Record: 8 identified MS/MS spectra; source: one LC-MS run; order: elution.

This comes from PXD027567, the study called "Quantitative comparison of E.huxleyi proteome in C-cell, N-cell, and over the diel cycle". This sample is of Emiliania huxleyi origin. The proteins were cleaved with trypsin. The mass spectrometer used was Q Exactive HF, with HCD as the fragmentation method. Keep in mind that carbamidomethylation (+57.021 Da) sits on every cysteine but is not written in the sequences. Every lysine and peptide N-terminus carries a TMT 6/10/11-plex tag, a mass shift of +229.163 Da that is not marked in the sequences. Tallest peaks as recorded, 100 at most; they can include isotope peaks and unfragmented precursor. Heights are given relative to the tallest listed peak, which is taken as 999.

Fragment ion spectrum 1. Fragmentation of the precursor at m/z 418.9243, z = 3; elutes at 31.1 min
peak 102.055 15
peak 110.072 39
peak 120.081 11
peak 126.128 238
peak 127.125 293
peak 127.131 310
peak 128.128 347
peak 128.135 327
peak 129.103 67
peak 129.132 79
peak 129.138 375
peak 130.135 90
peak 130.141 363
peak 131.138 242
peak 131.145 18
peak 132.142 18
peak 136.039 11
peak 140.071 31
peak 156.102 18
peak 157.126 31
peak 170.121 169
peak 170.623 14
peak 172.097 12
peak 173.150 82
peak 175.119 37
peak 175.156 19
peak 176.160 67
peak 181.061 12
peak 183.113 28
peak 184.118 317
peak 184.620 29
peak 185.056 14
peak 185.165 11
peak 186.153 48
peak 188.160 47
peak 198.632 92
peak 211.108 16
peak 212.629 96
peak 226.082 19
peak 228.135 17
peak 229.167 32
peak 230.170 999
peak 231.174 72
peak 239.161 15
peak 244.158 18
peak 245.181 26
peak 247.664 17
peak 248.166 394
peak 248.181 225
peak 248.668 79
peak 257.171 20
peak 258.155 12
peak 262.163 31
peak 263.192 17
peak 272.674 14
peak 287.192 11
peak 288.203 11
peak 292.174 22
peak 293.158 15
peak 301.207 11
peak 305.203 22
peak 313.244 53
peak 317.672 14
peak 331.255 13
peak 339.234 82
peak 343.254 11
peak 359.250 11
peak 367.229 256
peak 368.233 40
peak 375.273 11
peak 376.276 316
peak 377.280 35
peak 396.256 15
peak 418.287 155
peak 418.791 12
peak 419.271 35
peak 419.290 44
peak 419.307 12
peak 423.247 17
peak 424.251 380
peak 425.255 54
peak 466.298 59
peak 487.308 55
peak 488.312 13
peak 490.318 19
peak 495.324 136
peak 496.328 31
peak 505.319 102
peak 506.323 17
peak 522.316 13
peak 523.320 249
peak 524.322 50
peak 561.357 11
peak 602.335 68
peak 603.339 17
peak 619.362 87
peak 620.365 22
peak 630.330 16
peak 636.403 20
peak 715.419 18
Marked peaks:
y1 +K 376.276
y2 +E 505.319
y3 +N 619.362
b1 +H 367.229
b1 2+ 184.118
b2 +G 424.251
b2 2+ 212.629
b3 +V 523.320
b3 2+ 262.163
b4 +L 636.403
y1-NH3 359.250
y2-H2O 487.308
y2-H2O 2+ 244.158
y3-NH3 602.335
y4-NH3 715.419
a1 339.234
a2 396.256
a3 495.324
internal-LN 228.135
immonium E 102.055
immonium H 110.072
whole tag 230.170
reporter ion 126.128
reporter ion 127.125
reporter ion 127.131
reporter ion 128.128
reporter ion 128.135
reporter ion 129.132
reporter ion 129.138
reporter ion 130.135
reporter ion 130.141
reporter ion 131.138
reporter ion 131.145
reporter ion isotope 132.142
b1 2+ isotope 184.620
whole tag isotope 231.174
b1 isotope 368.233
y1 isotope 377.280
b2 isotope 425.255
y2-H2O isotope 488.312
a3 isotope 496.328
y2 isotope 506.323
b3 isotope 524.322
y3-NH3 isotope 603.339
y3 isotope 620.365
Suggested sequence: HGVLNEK 0.98

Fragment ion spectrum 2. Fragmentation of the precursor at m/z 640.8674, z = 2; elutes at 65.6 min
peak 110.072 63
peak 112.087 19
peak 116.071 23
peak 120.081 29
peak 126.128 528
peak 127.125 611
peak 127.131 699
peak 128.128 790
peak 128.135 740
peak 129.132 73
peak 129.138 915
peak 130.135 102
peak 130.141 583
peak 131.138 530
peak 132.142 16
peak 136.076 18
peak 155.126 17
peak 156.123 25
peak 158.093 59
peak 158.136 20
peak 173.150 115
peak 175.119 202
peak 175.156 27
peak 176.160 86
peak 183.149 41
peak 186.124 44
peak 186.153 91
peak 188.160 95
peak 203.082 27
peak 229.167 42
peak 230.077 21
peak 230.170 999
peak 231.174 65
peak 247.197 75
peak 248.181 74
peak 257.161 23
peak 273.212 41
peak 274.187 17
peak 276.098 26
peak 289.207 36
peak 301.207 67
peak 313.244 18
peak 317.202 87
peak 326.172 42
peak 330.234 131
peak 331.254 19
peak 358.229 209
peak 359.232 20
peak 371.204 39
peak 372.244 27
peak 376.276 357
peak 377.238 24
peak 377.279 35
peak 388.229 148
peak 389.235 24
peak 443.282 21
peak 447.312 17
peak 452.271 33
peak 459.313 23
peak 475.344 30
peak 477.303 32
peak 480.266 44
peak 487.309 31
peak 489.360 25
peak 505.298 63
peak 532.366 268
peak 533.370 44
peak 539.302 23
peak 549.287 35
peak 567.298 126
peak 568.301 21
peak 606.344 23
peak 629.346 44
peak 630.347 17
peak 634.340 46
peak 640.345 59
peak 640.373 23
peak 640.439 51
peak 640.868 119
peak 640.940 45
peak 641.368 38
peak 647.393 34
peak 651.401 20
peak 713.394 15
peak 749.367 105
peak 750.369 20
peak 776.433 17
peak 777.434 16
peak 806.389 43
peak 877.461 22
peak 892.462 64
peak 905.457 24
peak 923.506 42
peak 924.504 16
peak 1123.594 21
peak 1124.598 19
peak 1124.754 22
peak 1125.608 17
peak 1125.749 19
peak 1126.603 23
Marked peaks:
y1 +K 376.276
y2 +V 475.344
y3 +G 532.366
y4 +D 647.393
y5 +E 776.433
y6 +F 923.506
b1 +Q 358.229
b2 +F 505.298
b3 +E 634.340
b4 +D 749.367
b5 +G 806.389
b6 +V 905.457
a1 330.234
a2 477.303
a3 606.344
a6 877.461
precursor 2+ 640.868
immonium F 120.081
whole tag 230.170
reporter ion 126.128
reporter ion 127.125
reporter ion 127.131
reporter ion 128.128
reporter ion 128.135
reporter ion 129.132
reporter ion 129.138
reporter ion 130.135
reporter ion 130.141
reporter ion 131.138
reporter ion isotope 132.142
whole tag isotope 231.174
b1 isotope 359.232
y1 isotope 377.279
y3 isotope 533.370
precursor 2+ isotope 641.368
b4 isotope 750.369
y5 isotope 777.434
y6 isotope 924.504
Suggested sequence: QFEDGVK 0.99

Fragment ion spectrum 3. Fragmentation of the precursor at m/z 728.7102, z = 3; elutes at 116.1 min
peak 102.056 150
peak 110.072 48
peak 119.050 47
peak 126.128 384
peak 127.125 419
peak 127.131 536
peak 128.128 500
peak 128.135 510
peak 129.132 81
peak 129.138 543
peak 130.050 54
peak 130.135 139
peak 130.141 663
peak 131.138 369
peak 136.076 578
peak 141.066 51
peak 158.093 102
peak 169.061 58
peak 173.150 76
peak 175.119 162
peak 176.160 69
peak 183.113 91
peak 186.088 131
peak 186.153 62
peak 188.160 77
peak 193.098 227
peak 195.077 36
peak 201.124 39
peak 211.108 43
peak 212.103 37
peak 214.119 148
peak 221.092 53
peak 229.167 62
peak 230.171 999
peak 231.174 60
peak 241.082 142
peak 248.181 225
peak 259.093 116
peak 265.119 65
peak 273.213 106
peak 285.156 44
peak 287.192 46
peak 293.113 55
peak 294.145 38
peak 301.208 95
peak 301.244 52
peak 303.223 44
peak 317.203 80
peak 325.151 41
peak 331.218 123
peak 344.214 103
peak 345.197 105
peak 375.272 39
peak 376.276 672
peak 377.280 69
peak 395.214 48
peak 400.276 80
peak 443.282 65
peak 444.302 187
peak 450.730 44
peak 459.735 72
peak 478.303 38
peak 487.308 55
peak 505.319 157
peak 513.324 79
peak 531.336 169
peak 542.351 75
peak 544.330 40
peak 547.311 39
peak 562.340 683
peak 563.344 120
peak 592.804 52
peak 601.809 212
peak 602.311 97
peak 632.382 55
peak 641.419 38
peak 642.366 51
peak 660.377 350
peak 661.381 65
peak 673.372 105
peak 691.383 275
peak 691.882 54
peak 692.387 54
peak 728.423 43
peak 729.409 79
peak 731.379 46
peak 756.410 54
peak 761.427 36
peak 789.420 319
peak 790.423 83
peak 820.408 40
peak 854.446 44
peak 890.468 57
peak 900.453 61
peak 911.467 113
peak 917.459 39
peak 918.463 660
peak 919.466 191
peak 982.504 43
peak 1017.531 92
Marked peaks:
y1 +K 376.276
y2 +E 505.319
y3 +G 562.340
y4 +E 691.383
y5 +Y 854.446
y6 +G 911.467
y7 +A 982.504
b1 +T 331.218
b2 +L 444.302
b3 +S 531.336
b4 +E 660.377
b5 +E 789.420
b6 +E 918.463
b7 +V 1017.531
y2-H2O 487.308
y3-H2O 544.330
y4-H2O 673.372
b3-H2O 513.324
b4-H2O 642.366
b6-H2O 900.453
a1 303.223
a4 632.382
a5 761.427
a6 890.468
internal-NA-CO 158.093
internal-LS-H2O 183.113
internal-NA 186.088
internal-GY-CO 193.098
internal-LS 201.124
internal-VN 214.119
internal-GY 221.092
internal-EE-H2O 241.082
internal-EE 259.093
internal-YE-CO 265.119
internal-VNA 285.156
internal-YE 293.113
immonium E 102.056
immonium Y 136.076
whole tag 230.171
reporter ion 126.128
reporter ion 127.125
reporter ion 127.131
reporter ion 128.128
reporter ion 128.135
reporter ion 129.132
reporter ion 129.138
reporter ion 130.135
reporter ion 130.141
reporter ion 131.138
whole tag isotope 231.174
y1 isotope 377.280
y3 isotope 563.344
b4 isotope 661.381
y4 isotope 692.387
b5 isotope 790.423
b6 isotope 919.466
Suggested sequence: TLSEEEVNAAGYEGEK 0.99

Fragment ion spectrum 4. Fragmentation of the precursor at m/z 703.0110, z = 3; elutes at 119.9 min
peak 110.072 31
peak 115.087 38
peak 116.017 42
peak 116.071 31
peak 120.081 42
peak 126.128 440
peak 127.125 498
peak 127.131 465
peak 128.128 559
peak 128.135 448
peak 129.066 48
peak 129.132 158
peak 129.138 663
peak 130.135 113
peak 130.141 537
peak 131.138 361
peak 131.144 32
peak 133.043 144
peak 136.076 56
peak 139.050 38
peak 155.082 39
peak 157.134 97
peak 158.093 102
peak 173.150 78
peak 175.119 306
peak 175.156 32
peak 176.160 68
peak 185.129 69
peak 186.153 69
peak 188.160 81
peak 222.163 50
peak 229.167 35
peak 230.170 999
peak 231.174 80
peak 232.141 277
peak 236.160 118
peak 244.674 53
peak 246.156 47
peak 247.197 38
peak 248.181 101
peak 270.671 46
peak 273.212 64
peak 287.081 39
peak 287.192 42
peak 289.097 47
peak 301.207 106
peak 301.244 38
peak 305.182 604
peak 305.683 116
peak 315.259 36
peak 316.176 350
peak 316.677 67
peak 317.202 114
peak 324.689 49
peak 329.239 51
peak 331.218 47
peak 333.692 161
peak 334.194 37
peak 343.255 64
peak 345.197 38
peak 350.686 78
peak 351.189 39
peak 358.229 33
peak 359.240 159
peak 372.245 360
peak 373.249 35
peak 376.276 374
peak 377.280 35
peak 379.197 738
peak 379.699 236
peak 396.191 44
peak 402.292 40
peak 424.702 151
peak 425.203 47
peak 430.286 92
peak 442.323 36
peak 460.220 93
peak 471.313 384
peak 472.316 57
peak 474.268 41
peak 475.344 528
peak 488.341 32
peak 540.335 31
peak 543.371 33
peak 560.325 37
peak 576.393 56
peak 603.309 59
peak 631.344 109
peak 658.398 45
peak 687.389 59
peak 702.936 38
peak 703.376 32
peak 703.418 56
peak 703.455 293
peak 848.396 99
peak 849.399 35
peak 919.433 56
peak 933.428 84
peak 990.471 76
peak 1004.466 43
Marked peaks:
y1 +R 175.119
y2 +A 246.156
y3 +L 359.240
y4 +D 474.268
y5 +E 603.309
y9 933.428
y10 +A 1004.466
b1 +A 301.207
b2 +A 372.245
b3 +V 471.313
b4 +C 631.344
b6 +CG 848.396
b7 +A 919.433
b8 +A 990.471
y1-NH3 158.093
a1 273.212
internal-CGA 289.097
immonium C(cam) 133.043
whole tag 230.170
reporter ion 126.128
reporter ion 127.125
reporter ion 127.131
reporter ion 128.128
reporter ion 128.135
reporter ion 129.132
reporter ion 129.138
reporter ion 130.135
reporter ion 130.141
reporter ion 131.138
reporter ion 131.144
whole tag isotope 231.174
b2 isotope 373.249
b3 isotope 472.316
b6 isotope 849.399
Suggested sequence: AAVCCGAALAGASDEDLAR 0.99

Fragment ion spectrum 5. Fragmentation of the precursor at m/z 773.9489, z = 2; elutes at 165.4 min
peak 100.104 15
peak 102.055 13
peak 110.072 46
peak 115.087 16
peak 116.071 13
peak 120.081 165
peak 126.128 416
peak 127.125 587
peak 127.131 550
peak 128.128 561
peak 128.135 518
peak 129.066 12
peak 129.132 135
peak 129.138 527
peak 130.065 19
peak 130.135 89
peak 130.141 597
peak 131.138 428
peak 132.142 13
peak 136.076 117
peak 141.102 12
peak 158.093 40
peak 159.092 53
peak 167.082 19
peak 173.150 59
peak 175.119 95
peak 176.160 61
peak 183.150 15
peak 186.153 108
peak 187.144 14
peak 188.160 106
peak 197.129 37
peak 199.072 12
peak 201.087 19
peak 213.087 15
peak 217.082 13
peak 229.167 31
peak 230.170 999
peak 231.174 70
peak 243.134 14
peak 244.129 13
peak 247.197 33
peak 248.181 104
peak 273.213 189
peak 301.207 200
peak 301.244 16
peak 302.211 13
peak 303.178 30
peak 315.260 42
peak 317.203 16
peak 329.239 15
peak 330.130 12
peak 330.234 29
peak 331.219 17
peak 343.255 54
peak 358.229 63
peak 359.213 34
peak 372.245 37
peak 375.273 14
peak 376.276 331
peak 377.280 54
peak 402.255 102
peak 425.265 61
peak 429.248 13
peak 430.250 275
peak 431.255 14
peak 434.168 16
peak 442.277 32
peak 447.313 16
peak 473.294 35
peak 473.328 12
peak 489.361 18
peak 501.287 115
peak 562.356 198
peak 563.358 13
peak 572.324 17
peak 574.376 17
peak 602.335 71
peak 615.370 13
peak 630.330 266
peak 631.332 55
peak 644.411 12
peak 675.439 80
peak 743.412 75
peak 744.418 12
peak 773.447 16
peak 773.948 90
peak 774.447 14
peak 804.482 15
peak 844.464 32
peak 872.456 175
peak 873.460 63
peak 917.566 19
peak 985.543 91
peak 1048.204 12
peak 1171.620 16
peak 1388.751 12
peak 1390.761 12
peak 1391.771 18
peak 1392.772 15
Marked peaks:
y1 +K 376.276
y2 +W 562.356
y3 +I 675.439
y4 +E 804.482
y5 +I 917.566
b1 +A 301.207
b2 +E 430.250
b3 +A 501.287
b4 +E 630.330
b5 +I 743.412
b6 +E 872.456
b7 +I 985.543
b8 +W 1171.620
a1 273.213
a2 402.255
a3 473.294
a4 602.335
a6 844.464
precursor 2+ 773.948
internal-EA 201.087
internal-EI 243.134
internal-EAE 330.130
immonium E 102.055
immonium W 159.092
whole tag 230.170
reporter ion 126.128
reporter ion 127.125
reporter ion 127.131
reporter ion 128.128
reporter ion 128.135
reporter ion 129.132
reporter ion 129.138
reporter ion 130.135
reporter ion 130.141
reporter ion 131.138
reporter ion isotope 132.142
whole tag isotope 231.174
b1 isotope 302.211
y1 isotope 377.280
b2 isotope 431.255
y2 isotope 563.358
b4 isotope 631.332
b5 isotope 744.418
precursor 2+ isotope 774.447
b6 isotope 873.460
Suggested sequence: AEAEIEIWK 0.99

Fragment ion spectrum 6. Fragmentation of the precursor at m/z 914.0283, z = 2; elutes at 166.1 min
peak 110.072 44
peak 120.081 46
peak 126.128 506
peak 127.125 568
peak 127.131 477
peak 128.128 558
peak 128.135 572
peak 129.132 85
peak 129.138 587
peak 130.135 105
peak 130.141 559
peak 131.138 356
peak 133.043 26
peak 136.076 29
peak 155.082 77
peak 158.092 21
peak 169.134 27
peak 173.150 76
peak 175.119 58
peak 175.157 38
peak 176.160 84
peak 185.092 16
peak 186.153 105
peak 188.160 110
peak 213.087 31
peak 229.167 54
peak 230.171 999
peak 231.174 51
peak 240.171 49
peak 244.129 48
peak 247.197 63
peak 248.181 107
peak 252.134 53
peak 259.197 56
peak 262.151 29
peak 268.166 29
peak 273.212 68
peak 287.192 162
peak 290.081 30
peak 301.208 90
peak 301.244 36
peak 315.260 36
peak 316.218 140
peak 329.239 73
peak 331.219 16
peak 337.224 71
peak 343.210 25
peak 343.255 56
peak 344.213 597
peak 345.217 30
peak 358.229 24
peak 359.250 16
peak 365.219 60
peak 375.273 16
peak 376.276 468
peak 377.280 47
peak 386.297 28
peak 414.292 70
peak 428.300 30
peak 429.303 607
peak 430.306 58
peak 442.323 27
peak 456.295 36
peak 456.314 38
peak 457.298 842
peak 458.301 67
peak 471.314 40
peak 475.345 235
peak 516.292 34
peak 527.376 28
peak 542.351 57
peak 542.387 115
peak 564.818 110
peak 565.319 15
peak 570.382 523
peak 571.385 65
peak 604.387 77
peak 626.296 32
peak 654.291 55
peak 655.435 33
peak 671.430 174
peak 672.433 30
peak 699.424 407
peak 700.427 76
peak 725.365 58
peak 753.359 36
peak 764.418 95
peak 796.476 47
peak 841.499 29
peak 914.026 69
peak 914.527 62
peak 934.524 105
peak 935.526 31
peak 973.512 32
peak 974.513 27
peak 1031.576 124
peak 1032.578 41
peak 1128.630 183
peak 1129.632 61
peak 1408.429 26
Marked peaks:
y1 +K 376.276
y2 +V 475.345
y3 +E 604.387
y4 +C 764.418
y6 +GI 934.524
y7 +P 1031.576
y7 2+ 516.292
y8 +P 1128.630
y8 2+ 564.818
b1 +G 287.192
b2 +G 344.213
b3 +I 457.298
b4 +L 570.382
b5 +E 699.424
b6 +P 796.476
y1-NH3 359.250
a1 259.197
a2 316.218
a3 429.303
a4 542.387
a5 671.430
precursor 2+ 914.026
internal-PG 155.082
internal-PPG 252.134
internal-PGI 268.166
internal-CE 290.081
internal-PPGI 365.219
internal-PPGICE 654.291
immonium C(cam) 133.043
whole tag 230.171
reporter ion 126.128
reporter ion 127.125
reporter ion 127.131
reporter ion 128.128
reporter ion 128.135
reporter ion 129.132
reporter ion 129.138
reporter ion 130.135
reporter ion 130.141
reporter ion 131.138
whole tag isotope 231.174
b2 isotope 345.217
y1 isotope 377.280
a3 isotope 430.306
b3 isotope 458.301
y8 2+ isotope 565.319
b4 isotope 571.385
a5 isotope 672.433
b5 isotope 700.427
precursor 2+ isotope 914.527
y6 isotope 935.526
y7 isotope 1032.578
y8 isotope 1129.632
Suggested sequence: GGILEPPGICEVK 0.99

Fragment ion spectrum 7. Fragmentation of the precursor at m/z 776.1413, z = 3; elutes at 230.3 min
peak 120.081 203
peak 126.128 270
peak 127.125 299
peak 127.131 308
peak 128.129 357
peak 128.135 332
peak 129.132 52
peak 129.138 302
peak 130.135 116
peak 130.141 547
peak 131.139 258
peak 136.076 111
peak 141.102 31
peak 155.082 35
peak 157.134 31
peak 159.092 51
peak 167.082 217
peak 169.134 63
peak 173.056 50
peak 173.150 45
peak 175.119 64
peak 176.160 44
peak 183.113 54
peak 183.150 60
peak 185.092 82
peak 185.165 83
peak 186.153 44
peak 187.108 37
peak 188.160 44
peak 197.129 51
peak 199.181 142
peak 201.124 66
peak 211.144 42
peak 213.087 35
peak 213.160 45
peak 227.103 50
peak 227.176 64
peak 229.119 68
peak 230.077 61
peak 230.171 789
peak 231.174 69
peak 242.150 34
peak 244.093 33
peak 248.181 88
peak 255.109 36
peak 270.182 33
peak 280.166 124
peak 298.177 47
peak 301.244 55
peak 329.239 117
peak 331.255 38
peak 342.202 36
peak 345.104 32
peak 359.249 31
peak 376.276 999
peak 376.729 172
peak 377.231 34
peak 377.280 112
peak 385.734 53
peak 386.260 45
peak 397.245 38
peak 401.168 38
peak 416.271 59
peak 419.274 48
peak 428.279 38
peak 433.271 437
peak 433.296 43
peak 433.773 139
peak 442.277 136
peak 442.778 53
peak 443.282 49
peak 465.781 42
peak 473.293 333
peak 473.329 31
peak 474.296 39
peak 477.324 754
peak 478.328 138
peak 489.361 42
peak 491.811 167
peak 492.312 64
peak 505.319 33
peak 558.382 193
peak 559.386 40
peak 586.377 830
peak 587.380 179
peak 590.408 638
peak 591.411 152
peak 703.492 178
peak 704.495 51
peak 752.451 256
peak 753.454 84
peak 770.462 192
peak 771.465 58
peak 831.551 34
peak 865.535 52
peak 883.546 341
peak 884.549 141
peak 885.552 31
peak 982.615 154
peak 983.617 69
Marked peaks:
y1 +K 376.276
y2 +T 477.324
y3 +I 590.408
y4 +I 703.492
y6 +GA 831.551
b1 +V 329.239
b2 +S 416.271
b3 +G 473.293
b4 +I 586.377
b6 +PS 770.462
b7 +L 883.546
b8 +V 982.615
y1-NH3 359.249
b6-H2O 752.451
b7-H2O 865.535
a1 301.244
a4 558.382
internal-PS-H2O 167.082
internal-DG 173.056
internal-SL-H2O 183.113
internal-IP-CO 183.150
internal-PS 185.092
internal-LV-CO 185.165
internal-LL-CO 199.181
internal-SL 201.124
internal-IP 211.144
internal-LV 213.160
internal-LL 227.176
internal-LD 229.119
internal-GDG 230.077
internal-GAI 242.150
internal-DGA 244.093
internal-IPS-H2O 280.166
internal-IPS 298.177
internal-LLD 342.202
internal-DGDG 345.104
internal-PSLV 397.245
internal-LDGD 401.168
whole tag 230.171
reporter ion 126.128
reporter ion 127.125
reporter ion 127.131
reporter ion 128.129
reporter ion 128.135
reporter ion 129.132
reporter ion 129.138
reporter ion 130.135
reporter ion 130.141
reporter ion 131.139
whole tag isotope 231.174
y1 isotope 377.280
b3 isotope 474.296
y2 isotope 478.328
a4 isotope 559.386
b4 isotope 587.380
y3 isotope 591.411
y4 isotope 704.495
b6-H2O isotope 753.454
b6 isotope 771.465
b7 isotope 884.549
b7 2nd isotope 885.552
b8 isotope 983.617
Suggested sequence: VSGIPSLVLLDGDGAIITK 0.99

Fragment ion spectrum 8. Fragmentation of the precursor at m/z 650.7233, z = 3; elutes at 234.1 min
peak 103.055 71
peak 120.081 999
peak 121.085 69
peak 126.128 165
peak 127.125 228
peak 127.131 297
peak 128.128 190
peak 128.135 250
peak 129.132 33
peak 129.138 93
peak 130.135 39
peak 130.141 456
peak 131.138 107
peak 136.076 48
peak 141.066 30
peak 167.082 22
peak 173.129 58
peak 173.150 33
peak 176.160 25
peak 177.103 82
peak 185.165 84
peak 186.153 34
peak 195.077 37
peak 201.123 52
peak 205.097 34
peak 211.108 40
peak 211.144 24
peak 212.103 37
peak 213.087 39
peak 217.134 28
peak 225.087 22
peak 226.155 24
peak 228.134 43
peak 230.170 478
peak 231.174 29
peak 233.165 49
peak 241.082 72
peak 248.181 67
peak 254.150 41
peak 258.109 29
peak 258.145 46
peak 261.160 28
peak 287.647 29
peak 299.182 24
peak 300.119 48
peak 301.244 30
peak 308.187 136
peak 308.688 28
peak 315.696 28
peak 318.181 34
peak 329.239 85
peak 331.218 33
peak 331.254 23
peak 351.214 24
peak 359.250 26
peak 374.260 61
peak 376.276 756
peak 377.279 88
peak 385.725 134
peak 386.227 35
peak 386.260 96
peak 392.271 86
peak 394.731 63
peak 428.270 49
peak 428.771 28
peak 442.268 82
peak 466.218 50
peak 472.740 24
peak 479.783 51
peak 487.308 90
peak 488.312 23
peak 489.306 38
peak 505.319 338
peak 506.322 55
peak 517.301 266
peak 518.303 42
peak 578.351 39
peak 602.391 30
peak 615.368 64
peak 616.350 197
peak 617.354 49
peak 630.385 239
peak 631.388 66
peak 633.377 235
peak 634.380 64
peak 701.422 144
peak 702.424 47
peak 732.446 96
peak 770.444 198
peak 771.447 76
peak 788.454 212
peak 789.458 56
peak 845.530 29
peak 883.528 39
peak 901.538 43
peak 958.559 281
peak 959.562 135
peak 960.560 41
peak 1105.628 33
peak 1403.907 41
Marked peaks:
y1 +K 376.276
y2 +E 505.319
y3 +Q 633.377
y4 +V 732.446
y5 +L 845.530
b1 +V 329.239
b2 +G 386.260
b3 +M 517.301
b4 +L 630.385
b5 +A 701.422
b6 +S 788.454
b7 +L 901.538
b8 +G 958.559
b9 +F 1105.628
y1-NH3 359.250
y2-H2O 487.308
y3-H2O 615.368
y3-NH3 616.350
y3-H2O 2+ 308.187
b6-H2O 770.444
b7-H2O 883.528
a1 301.244
a3 489.306
a4 602.391
internal-SL-CO 173.129
internal-GF-CO 177.103
internal-SL 201.123
internal-GF 205.097
internal-VQ 228.134
internal-FL-CO 233.165
internal-QE 258.109
internal-SLG 258.145
internal-FL 261.160
internal-LGF 318.181
immonium F 120.081
whole tag 230.170
reporter ion 126.128
reporter ion 127.125
reporter ion 127.131
reporter ion 128.128
reporter ion 128.135
reporter ion 129.132
reporter ion 129.138
reporter ion 130.135
reporter ion 130.141
reporter ion 131.138
immonium F isotope 121.085
whole tag isotope 231.174
y3-H2O 2+ isotope 308.688
y1 isotope 377.279
y2-H2O isotope 488.312
y2 isotope 506.322
b3 isotope 518.303
y3-NH3 isotope 617.354
b4 isotope 631.388
y3 isotope 634.380
b5 isotope 702.424
b6-H2O isotope 771.447
b6 isotope 789.458
b8 isotope 959.562
b8 2nd isotope 960.560
Suggested sequence: VGMLASLGFLVQEK 0.99